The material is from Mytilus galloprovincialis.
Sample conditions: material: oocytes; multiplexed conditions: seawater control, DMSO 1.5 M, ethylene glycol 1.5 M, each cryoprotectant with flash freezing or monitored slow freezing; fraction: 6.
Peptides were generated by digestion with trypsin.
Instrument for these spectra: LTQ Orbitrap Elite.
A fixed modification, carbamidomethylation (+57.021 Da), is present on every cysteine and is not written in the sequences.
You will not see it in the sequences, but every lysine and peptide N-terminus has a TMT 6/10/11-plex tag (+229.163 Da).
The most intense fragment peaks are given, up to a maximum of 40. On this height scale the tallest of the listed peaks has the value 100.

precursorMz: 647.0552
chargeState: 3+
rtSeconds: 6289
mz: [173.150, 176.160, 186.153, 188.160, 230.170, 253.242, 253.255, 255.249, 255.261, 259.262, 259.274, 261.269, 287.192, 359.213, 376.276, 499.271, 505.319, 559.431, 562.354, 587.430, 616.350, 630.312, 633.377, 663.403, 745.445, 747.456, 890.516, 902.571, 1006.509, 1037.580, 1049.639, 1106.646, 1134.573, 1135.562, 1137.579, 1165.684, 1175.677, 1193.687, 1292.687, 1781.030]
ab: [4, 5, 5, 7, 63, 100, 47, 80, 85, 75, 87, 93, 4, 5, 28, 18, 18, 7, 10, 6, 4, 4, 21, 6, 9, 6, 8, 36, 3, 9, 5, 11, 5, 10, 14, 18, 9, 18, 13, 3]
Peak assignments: {"y1": 376.276, "y2": 505.319, "y3": 633.377, "y6": 890.516, "y7": 1037.580, "b1": 587.430, "b4": 902.571, "b5": 1049.639, "b7": 1193.687, "y3-NH3": 616.350, "b7-H2O": 1175.677, "a1": 559.431, "tag ion": 230.170}
Proposed sequence: KLSDFGSIQEK
Probability: 0.99
Mods: only the fixed ones
Calculated mass: 1938.1395 Da
Precursor error: +2.2 ppm
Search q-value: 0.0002
Neutral mass: 1938.144 Da
Order taken from the database: L2-D4, G6-S7